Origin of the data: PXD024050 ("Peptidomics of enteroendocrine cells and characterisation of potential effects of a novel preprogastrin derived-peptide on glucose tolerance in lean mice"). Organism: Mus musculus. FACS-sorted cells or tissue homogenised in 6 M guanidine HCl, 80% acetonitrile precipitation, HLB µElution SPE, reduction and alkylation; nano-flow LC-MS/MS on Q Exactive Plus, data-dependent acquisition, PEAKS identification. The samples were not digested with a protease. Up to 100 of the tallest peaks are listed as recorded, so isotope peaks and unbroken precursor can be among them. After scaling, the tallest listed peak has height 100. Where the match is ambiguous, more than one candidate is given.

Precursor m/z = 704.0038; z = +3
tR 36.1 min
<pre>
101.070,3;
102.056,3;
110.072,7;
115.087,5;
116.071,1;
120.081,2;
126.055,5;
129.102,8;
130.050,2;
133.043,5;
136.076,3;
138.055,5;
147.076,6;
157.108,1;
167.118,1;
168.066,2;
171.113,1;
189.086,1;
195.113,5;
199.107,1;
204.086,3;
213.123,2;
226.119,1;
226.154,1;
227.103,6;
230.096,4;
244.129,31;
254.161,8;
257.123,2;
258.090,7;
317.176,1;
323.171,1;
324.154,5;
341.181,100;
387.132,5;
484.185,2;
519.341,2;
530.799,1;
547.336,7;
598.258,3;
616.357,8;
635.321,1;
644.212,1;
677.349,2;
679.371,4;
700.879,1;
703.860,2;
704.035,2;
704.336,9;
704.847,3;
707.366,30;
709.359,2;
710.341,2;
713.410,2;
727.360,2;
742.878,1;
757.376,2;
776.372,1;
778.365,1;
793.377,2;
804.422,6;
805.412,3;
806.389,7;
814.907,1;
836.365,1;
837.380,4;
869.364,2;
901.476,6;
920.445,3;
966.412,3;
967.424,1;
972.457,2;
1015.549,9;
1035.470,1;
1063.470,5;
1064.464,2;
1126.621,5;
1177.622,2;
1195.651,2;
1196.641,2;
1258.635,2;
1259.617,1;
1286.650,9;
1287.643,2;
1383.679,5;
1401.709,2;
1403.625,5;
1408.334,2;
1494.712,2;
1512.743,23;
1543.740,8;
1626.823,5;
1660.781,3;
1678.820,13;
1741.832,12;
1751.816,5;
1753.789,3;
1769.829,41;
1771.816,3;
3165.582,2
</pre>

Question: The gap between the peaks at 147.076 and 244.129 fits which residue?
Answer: The separation is 97.053, consistent with proline (P) at residue mass 97.053.

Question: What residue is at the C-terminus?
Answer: Glutamine, symbol Q.

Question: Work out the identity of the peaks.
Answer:
147.076 y1
244.129 y2
341.181 y3
598.258 y5
254.161 b2
547.336 b5
707.366 b6
804.422 b7
901.476 b8
1126.621 b10
1286.650 b11
1512.743 b13
1769.829 b15
130.050 y1-17
226.119 y2-18
227.103 y2-17
323.171 y3-18
324.154 y3-17
484.185 y4-17
635.321 b11-17^2
1751.816 b15-18
519.341 a5
679.371 a6
1741.832 a15
167.118 internal-PP-28
195.113 internal-PP
226.154 internal-PK
230.096 internal-C[Carbamidomethyl]P-28
258.090 internal-C[Carbamidomethyl]P
387.132 internal-C[Carbamidomethyl]PE
101.070 imm(Q)
102.056 imm(E)
133.043 imm(C(cam))
1287.643 b11 iso1

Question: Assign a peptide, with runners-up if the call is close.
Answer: RPPPVC[Carbamidomethyl]PPPKC[Carbamidomethyl]PEPC[Carbamidomethyl]PPQ
Posterior probability: 99%
Close rivals: none found